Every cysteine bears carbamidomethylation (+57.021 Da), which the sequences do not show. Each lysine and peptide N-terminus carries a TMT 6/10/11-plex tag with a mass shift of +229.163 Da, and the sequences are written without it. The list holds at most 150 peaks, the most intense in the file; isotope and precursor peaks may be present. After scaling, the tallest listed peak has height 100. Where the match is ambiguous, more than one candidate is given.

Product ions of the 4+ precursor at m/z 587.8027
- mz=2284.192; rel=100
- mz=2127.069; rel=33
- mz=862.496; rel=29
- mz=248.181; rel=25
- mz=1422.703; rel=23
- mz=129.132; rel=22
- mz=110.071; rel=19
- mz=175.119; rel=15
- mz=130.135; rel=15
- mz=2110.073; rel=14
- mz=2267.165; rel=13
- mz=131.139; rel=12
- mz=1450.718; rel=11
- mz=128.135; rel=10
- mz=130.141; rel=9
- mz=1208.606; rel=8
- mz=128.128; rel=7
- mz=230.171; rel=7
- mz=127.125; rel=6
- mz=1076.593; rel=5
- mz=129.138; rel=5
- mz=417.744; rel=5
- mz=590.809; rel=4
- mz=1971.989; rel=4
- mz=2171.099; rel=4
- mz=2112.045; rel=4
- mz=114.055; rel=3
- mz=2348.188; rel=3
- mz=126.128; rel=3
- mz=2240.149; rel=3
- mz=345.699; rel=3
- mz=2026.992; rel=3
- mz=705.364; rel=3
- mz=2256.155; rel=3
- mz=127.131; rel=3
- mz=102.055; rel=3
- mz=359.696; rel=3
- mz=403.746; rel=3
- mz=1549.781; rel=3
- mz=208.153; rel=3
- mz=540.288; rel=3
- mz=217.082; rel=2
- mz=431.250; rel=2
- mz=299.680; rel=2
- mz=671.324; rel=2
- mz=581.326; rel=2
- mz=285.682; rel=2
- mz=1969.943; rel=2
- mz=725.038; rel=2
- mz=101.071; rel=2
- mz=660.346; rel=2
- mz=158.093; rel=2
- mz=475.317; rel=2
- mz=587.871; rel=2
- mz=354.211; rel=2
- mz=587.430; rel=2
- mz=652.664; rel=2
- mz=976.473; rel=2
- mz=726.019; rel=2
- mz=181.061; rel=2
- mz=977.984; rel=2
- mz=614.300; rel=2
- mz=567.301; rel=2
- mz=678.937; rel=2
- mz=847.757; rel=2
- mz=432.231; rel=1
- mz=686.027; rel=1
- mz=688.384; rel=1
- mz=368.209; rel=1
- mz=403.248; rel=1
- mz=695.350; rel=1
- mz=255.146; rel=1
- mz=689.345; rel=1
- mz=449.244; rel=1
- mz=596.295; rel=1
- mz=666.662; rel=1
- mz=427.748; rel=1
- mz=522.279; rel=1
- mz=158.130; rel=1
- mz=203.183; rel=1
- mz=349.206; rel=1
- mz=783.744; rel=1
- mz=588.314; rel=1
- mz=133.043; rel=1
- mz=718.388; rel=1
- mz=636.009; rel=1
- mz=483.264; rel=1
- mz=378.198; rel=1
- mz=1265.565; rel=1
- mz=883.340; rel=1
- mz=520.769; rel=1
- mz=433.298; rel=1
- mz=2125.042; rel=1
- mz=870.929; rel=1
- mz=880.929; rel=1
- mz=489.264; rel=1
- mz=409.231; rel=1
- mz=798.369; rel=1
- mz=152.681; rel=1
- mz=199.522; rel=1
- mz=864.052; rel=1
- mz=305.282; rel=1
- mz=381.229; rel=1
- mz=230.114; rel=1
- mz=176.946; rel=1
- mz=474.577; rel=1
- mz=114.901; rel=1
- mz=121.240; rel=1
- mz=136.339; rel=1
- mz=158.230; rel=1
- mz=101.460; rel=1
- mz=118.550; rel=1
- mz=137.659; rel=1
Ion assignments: 175.119 y1 +R, 381.229 y4^2 +NKD, 862.496 y5 +T, 489.264 y6^2 +D, 1076.593 y7 +V, 660.346 y9^2 +NE, 1450.718 y10 +M, 1549.781 y11 +V, 1971.989 y14 +REH, 158.093 y1-17, 977.984 y14-17^2, 1208.606 b8-64, 1422.703 b10-64, 2110.073 b14-64, 2348.188 parent, 522.279 int. REHV, 688.384 int. DTNK, 102.055 immonium E, 110.071 immonium H, 230.171 tag ion, 126.128 reporter ion, 127.125 reporter ion, 127.131 reporter ion, 128.128 reporter ion, 128.135 reporter ion, 129.132 reporter ion, 129.138 reporter ion, 130.135 reporter ion, 130.141 reporter ion, 131.139 reporter ion
Candidate: M[Oxidation]REHVMNEVDTNKDR
Match probability: 0.98
Modified residues: oxidation on M1; Elemental formula: C90[13C]8H164N28[15N]2O32S2; Calculated mass: 2347.1778 Da; Intensity explained: 45%; Source protein: Nucleobindin-2 (NUCB2, P80303); Residues: 297-311; Species: Homo sapiens; Order not fixed by the main ion series: R2-H4, N7-E8, N12-D14

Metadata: The biological source of the sample is Homo sapiens. Sample details: material: esophageal biopsy; multiplexed: Barrett's esophagus, paired adjacent normal and non-Barrett's control biopsies. Proteolysis: trypsin. The experiment used Q Exactive HF-X as its mass spectrometer. Peaks come from MaxQuant's processed lists, in which most multiply charged fragments are given as 1+.